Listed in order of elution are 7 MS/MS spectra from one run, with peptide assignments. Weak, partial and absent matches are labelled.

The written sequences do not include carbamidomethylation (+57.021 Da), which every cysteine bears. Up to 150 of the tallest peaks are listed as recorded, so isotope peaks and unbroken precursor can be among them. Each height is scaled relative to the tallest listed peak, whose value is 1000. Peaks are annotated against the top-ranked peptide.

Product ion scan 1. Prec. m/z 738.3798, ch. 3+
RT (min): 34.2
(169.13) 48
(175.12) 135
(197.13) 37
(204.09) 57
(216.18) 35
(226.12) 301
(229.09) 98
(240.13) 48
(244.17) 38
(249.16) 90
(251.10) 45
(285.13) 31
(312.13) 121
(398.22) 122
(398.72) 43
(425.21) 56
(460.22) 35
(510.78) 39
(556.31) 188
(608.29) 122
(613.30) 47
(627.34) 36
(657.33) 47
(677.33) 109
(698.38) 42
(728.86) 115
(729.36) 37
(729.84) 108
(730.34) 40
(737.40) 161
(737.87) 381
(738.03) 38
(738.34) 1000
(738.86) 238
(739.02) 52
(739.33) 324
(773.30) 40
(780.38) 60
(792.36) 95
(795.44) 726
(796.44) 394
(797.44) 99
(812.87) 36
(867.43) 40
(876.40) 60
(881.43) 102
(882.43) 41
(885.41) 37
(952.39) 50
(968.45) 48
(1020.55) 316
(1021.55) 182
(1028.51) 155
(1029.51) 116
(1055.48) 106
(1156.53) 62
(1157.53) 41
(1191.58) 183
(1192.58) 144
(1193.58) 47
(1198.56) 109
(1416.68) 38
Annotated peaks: 244.17 is y2+ +PK | 556.31 is y5+ +PQS | 627.34 is y6+ +A | 698.38 is y7+ +A | 795.44 is y8+ +P | 398.22 is y8++ | 1020.55 is y10+ +PQ | 510.78 is y10++ | 1028.51 is b10+ | 1191.58 is b11+ +Y | 1416.68 is b13+ +PQ | 226.12 is internal PQ | 240.13 is internal APA | 460.22 is internal APQY | 398.72 is y8++ isotope | 796.44 is y8+ isotope | 797.44 is y8+ 2nd isotope | 1021.55 is y10+ isotope | 1029.51 is b10+ isotope | 1192.58 is b11+ isotope | 1193.58 is b11+ 2nd isotope
Top hit: KAPAPQYASNYPQPAAPQSPK with an M+2 precursor 90%
Molecular formula: C100H151N27O30; Precursor neutral mass: 2212.118 Da (M+2 peak)

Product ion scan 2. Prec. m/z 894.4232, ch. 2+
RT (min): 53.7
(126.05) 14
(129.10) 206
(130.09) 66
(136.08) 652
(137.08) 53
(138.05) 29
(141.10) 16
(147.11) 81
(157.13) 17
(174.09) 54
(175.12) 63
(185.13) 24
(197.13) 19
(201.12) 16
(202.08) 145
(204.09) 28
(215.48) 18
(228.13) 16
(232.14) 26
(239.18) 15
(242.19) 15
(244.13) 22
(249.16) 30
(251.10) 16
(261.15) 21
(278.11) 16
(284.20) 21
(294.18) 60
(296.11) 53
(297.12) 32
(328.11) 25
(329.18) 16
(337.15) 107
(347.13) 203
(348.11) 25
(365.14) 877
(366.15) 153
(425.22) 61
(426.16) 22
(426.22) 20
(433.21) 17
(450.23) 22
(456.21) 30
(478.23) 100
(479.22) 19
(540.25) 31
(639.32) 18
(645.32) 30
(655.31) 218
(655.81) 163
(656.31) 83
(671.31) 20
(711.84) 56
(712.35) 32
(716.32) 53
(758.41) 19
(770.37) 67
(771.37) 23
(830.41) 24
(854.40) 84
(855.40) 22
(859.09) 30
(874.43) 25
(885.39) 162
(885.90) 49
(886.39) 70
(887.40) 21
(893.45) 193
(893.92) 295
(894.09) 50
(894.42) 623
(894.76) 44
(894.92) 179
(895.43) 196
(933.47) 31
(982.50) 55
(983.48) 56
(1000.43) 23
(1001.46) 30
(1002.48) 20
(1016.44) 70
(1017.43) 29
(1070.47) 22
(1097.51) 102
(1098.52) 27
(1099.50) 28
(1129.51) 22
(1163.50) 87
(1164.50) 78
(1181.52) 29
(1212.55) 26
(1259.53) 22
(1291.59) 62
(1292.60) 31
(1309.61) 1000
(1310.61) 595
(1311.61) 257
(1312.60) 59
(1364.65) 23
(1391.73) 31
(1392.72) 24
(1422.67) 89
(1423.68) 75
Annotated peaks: 147.11 is y1+ +K | 294.18 is y2+ +F | 425.22 is y3+ +M | 540.25 is y4+ +D | 639.32 is y5+ +V | 854.40 is y7+ +SQ | 982.50 is y8+ +K | 1097.51 is y9+ +D | 1212.55 is y10+ +D | 1309.61 is y11+ +P | 655.31 is y11++ | 1422.67 is y12+ +I | 711.84 is y12++ | 202.08 is b2+ +NS | 365.14 is b3+ +Y | 478.23 is b4+ +I | 129.10 is y1-H2O+ | 130.09 is y1-NH3+ | 1291.59 is y11-H2O+ | 347.13 is b3-H2O+ | 348.11 is b3-NH3+ | 174.09 is a2+ | 337.15 is a3+ | 450.23 is a4+ | 885.39 is prec-NH3++ | 893.92 is prec++ | 228.13 is internal QV | 244.13 is internal DK | 251.10 is internal SY | 328.11 is internal PDD | 456.21 is internal PDDK | 136.08 is Imm-Y | 137.08 is Imm-Y isotope | 366.15 is b3+ isotope | 426.22 is y3+ isotope | 655.81 is y11++ isotope | 712.35 is y12++ isotope | 855.40 is y7+ isotope | 885.90 is prec-NH3++ isotope | 886.39 is prec-NH3++ 2nd isotope | 894.42 is prec++ isotope | 894.92 is prec++ 2nd isotope | 1098.52 is y9+ isotope | 1292.60 is y11-H2O+ isotope | 1310.61 is y11+ isotope | 1311.61 is y11+ 2nd isotope | 1312.60 is y11+ 3rd isotope | 1423.68 is y12+ isotope
Top hit: NSYIPDDKSQVDMFK with an M+1 precursor 99%
Molecular formula: C78H119N19O27S; Precursor neutral mass: 1786.832 Da (M+1 peak)

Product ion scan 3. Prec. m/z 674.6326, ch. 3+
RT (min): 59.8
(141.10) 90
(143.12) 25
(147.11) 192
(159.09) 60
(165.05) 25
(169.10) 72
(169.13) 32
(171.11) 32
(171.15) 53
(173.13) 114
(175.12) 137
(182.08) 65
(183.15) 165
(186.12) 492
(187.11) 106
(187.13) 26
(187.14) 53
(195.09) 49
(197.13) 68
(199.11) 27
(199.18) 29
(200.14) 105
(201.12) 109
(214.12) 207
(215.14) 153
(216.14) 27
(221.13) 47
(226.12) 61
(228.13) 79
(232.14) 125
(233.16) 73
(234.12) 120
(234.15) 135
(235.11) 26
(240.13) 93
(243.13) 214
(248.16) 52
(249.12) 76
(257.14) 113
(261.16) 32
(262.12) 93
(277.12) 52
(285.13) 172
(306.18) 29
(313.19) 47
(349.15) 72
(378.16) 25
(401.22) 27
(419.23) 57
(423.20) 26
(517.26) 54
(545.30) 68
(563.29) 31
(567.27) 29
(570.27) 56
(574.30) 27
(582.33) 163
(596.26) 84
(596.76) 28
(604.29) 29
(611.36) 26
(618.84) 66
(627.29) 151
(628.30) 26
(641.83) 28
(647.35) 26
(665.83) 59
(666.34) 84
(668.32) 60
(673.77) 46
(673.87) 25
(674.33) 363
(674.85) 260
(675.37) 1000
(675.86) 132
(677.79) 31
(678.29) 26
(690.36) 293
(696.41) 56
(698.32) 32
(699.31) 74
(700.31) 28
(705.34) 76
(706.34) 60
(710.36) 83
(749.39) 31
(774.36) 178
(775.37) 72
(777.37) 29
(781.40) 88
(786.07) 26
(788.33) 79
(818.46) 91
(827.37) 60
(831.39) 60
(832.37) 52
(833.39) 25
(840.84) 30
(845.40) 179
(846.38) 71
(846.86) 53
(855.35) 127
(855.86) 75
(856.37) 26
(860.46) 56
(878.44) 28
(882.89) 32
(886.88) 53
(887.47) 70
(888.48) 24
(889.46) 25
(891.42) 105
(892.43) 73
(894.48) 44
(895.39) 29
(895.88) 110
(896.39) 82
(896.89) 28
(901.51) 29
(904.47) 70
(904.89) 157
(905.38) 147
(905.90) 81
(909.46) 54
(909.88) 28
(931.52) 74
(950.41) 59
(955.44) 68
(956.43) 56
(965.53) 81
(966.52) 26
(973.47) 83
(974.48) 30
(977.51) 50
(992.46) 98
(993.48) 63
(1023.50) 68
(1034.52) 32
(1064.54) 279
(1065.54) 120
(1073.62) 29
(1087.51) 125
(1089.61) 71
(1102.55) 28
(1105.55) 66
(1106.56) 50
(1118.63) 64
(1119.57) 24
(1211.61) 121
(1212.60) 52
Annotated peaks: 147.11 is y1+ +K | 234.15 is y2+ +S | 567.27 is y5+ +FAD | 668.32 is y6+ +T | 831.39 is y7+ +Y | 855.35 is y14++ | 904.89 is y15++ +V | 214.12 is b2+ +NV | 313.19 is b3+ +V | 596.26 is b10++ | 677.79 is b11++ +Y | 216.14 is y2-H2O+ | 895.88 is y15-H2O++ | 186.12 is a2+ | 187.13 is a2+ isotope | 596.76 is b10++ isotope | 678.29 is b11++ isotope | 855.86 is y14++ isotope | 856.37 is y14++ 2nd isotope | 896.39 is y15-H2O++ isotope | 896.89 is y15-H2O++ 2nd isotope
Top hit: NVVGYDKDYVYTFADSK with a calcium ion in place of two protons (+37.947 Da); the site is not settled 40%
Precursor neutral mass: 2020.876 Da

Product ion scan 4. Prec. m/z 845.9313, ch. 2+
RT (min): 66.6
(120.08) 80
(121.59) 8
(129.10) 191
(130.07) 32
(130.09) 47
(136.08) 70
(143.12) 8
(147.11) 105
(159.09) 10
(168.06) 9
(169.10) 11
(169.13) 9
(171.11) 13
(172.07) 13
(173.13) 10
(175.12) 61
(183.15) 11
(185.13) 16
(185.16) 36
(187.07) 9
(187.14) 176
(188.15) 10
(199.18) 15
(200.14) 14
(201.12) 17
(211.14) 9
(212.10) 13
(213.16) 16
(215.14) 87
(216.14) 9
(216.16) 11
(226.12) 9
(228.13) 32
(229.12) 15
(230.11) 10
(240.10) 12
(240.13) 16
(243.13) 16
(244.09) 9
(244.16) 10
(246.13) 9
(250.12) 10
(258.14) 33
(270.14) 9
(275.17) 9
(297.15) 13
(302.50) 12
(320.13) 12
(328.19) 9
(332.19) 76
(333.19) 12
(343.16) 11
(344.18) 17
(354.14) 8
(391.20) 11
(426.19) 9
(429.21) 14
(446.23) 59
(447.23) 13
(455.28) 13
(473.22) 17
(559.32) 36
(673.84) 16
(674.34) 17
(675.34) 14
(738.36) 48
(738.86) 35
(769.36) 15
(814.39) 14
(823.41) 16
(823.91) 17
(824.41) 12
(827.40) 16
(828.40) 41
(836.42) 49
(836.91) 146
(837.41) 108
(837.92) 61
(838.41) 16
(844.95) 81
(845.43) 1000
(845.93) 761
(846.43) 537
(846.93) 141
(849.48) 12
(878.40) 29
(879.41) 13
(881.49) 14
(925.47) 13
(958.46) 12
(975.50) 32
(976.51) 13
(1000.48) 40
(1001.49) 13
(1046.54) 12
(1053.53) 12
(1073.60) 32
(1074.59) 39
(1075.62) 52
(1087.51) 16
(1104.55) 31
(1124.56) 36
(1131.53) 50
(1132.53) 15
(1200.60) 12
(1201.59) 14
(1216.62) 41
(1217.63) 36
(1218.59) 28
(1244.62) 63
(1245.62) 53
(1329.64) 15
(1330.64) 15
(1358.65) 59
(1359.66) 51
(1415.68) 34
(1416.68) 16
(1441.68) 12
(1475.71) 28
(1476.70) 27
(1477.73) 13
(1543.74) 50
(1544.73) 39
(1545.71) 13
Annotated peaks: 147.11 is y1+ +K | 275.17 is y2+ +Q | 332.19 is y3+ +G | 446.23 is y4+ +N | 559.32 is y5+ +L | 975.50 is y8+ +REM | 1104.55 is y9+ +E | 673.84 is y11++ +EL | 1475.71 is y12+ +E | 738.36 is y12++ | 215.14 is b2+ +TI | 344.18 is b3+ +E | 473.22 is b4+ +E | 1000.48 is b8+ | 1131.53 is b9+ +M | 1244.62 is b10+ +L | 1358.65 is b11+ +N | 1415.68 is b12+ +G | 1543.74 is b13+ +Q | 129.10 is y1-H2O+ | 130.09 is y1-NH3+ | 258.14 is y2-NH3+ | 429.21 is y4-NH3+ | 1087.51 is y9-NH3+ | 1200.60 is y10-NH3+ | 1329.64 is y11-NH3+ | 187.14 is a2+ | 1216.62 is a10+ | 836.42 is prec-H2O++ | 836.91 is prec-NH3++ | 845.43 is prec++ | 172.07 is internal NG | 200.14 is internal LN-CO | 228.13 is internal LN | 243.13 is internal IE | 188.15 is a2+ isotope | 333.19 is y3+ isotope | 674.34 is y11++ isotope | 738.86 is y12++ isotope | 837.41 is prec-NH3++ isotope | 837.92 is prec-NH3++ 2nd isotope | 838.41 is prec-NH3++ 3rd isotope | 845.93 is prec++ isotope | 846.43 is prec++ 2nd isotope | 846.93 is prec++ 3rd isotope | 976.51 is y8+ isotope | 1001.49 is b8+ isotope | 1132.53 is b9+ isotope | 1217.63 is a10+ isotope | 1245.62 is b10+ isotope | 1330.64 is y11-NH3+ isotope | 1416.68 is b12+ isotope | 1476.70 is y12+ isotope
Top hit: TIEELEREMLNGQK with an M+1 precursor 99%
Molecular formula: C70H120N20O26S; Precursor neutral mass: 1689.848 Da (M+1 peak)

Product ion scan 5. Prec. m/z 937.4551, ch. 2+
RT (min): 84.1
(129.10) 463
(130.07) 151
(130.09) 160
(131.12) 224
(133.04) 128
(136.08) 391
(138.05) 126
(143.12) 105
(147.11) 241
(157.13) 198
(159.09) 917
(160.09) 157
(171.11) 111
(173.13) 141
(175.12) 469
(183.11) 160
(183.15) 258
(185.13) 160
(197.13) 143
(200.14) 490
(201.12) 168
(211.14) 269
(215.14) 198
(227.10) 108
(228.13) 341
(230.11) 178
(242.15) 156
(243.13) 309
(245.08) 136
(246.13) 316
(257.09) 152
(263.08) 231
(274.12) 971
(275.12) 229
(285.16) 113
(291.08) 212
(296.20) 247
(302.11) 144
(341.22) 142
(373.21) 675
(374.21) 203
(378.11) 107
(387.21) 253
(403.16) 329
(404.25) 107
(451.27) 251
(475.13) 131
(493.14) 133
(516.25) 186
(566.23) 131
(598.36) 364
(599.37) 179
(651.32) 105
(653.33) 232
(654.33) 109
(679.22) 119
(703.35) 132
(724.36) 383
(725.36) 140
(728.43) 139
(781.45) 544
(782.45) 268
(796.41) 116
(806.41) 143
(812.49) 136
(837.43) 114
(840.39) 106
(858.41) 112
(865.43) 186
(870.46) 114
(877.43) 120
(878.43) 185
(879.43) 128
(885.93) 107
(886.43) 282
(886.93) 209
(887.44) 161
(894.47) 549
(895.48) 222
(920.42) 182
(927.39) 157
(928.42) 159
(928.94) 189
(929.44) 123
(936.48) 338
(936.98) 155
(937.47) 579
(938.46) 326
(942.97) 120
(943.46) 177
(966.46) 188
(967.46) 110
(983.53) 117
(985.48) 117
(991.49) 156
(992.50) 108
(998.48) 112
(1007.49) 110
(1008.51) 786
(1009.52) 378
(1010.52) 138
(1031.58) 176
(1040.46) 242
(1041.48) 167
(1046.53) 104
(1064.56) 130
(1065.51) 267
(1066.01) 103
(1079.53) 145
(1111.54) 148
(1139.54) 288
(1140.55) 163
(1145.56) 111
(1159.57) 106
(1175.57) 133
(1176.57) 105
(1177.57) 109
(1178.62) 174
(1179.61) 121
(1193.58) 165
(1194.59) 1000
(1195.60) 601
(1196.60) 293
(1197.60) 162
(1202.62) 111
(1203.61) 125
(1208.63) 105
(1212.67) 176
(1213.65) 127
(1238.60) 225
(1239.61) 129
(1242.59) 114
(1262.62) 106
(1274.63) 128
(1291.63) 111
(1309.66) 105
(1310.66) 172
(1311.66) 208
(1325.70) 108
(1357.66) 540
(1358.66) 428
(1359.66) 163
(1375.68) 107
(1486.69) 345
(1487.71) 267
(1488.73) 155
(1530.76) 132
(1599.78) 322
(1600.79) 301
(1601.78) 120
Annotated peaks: 175.12 is y1+ +R | 451.27 is y3+ +LY | 653.33 is y5+ +SD | 724.36 is y6+ +A | 894.47 is y8+ +GL | 1008.51 is y9+ +N | 1194.59 is y10+ +W | 1357.66 is y11+ +Y | 1486.69 is y12+ +E | 1599.78 is y13+ +L | 274.12 is b2+ +IC | 387.21 is b3+ +L | 516.25 is b4+ +E | 991.49 is y9-NH3+ | 1177.57 is y10-NH3+ | 246.13 is a2+ | 242.15 is internal GLA | 285.16 is internal NGL | 403.16 is internal CLE | 566.23 is internal CLEY | 133.04 is Imm-C(cam) | 136.08 is Imm-Y | 159.09 is Imm-W | 160.09 is Imm-W isotope | 275.12 is b2+ isotope | 654.33 is y5+ isotope | 725.36 is y6+ isotope | 895.48 is y8+ isotope | 992.50 is y9-NH3+ isotope | 1009.52 is y9+ isotope | 1010.52 is y9+ 2nd isotope | 1195.60 is y10+ isotope | 1196.60 is y10+ 2nd isotope | 1197.60 is y10+ 3rd isotope | 1358.66 is y11+ isotope | 1359.66 is y11+ 2nd isotope | 1600.79 is y13+ isotope | 1601.78 is y13+ 2nd isotope
Top hit: ICLEYWNGLASDLYR with an M+1 precursor 99%
Molecular formula: C85H125N21O25S; Precursor neutral mass: 1872.896 Da (M+1 peak)

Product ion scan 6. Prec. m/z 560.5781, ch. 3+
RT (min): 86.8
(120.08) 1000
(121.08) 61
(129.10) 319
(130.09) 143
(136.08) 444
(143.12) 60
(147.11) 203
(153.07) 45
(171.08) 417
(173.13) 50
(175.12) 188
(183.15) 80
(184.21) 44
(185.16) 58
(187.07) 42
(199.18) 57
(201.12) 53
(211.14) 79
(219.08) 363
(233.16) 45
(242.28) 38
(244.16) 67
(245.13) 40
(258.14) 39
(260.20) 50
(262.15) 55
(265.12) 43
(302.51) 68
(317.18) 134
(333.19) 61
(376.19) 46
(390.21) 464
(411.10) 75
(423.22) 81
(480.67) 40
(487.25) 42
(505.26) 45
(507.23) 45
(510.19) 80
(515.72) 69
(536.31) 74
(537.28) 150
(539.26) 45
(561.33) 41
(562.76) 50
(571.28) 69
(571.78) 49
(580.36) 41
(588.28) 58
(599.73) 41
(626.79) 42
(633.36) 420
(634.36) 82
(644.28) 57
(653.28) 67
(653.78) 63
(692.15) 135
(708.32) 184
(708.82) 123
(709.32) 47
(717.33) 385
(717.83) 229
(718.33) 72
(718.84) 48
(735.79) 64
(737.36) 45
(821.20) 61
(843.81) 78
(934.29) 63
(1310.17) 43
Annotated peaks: 147.11 is y1+ +K | 423.22 is y3+ +FE | 536.31 is y4+ +L | 633.36 is y5+ +P | 317.18 is y5++ | 571.28 is y9++ | 717.33 is y11++ +YE | 692.15 is b5+ | 821.20 is b6+ +E | 934.29 is b7+ +L | 129.10 is y1-H2O+ | 130.09 is y1-NH3+ | 258.14 is y2-H2O+ | 562.76 is y9-NH3++ | 626.79 is y10-H2O++ | 708.32 is y11-H2O++ | 219.08 is a2+ | 183.15 is internal IP-CO | 211.14 is internal IP | 487.25 is internal PLFE | 120.08 is Imm-F | 136.08 is Imm-Y | 121.08 is Imm-F isotope | 571.78 is y9++ isotope | 634.36 is y5+ isotope | 708.82 is y11-H2O++ isotope | 709.32 is y11-H2O++ 2nd isotope | 717.83 is y11++ isotope | 718.33 is y11++ 2nd isotope
Top hit: DMYEDELIPLFEK and a calcium ion in place of two protons (+37.947 Da), position not fixed by the fragments 90%
Precursor neutral mass: 1678.712 Da

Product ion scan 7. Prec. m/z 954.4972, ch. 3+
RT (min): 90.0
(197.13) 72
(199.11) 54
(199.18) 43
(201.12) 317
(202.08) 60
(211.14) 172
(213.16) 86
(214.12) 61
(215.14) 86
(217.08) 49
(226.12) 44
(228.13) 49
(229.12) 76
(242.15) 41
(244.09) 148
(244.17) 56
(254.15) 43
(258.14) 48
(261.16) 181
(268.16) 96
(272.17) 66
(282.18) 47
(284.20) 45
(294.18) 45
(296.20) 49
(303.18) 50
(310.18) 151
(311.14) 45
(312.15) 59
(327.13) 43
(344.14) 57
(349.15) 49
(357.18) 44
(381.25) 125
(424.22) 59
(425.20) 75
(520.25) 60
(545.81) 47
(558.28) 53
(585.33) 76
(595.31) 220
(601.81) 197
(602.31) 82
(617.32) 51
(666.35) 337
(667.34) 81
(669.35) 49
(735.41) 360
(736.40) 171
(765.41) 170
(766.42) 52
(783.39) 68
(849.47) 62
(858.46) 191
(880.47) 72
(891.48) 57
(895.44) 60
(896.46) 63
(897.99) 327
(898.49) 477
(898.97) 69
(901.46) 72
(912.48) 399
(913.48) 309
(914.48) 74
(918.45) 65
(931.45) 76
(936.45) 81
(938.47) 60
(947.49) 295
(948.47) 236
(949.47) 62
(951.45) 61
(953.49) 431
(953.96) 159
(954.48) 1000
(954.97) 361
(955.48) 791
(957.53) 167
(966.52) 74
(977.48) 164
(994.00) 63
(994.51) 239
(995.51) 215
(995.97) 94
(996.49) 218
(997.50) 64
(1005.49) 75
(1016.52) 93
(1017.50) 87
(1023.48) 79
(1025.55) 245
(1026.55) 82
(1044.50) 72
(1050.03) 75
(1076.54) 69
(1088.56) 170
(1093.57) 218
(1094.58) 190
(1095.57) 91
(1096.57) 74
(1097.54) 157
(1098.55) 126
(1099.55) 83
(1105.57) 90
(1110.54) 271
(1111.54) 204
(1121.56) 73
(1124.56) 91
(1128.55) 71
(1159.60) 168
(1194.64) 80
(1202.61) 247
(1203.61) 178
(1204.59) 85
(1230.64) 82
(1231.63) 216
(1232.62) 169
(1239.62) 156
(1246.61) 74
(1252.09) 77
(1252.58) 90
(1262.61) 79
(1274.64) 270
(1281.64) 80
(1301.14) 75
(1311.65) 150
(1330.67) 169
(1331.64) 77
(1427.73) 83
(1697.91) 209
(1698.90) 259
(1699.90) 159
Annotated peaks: 310.18 is y2+ +YK | 425.20 is y3+ +D | 595.31 is y5+ +GI | 666.35 is y6+ +A | 765.41 is y7+ +V | 912.48 is y8+ +F | 1025.55 is y9+ +I | 1427.73 is y13+ | 1330.67 is y24++ | 201.12 is b2+ +SL | 918.45 is b17++ | 895.44 is y8-NH3+ | 1124.56 is b21-H2O++ | 948.47 is prec-NH3+++ | 228.13 is internal VAG | 242.15 is internal AGI | 344.14 is internal VDE | 357.18 is internal AGID | 766.42 is y7+ isotope | 913.48 is y8+ isotope | 914.48 is y8+ 2nd isotope | 1026.55 is y9+ isotope
Top hit: SLSN(+0.98)FAVDEVIKETSDVIFVAGIDYK with an M+1 precursor 50% / SLSNFAVDEVIKETSDVIFVAGIDYK with an M+2 precursor 40%
Precursor neutral mass: 2860.470 Da (M+1 peak)

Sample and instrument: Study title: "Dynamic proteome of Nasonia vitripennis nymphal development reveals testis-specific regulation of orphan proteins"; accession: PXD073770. The sample comes from Nasonia vitripennis. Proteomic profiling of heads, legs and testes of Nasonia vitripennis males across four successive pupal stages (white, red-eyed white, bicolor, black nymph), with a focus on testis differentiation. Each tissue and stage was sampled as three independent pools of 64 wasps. Cleaved with trypsin. The instrument was Q Exactive HF.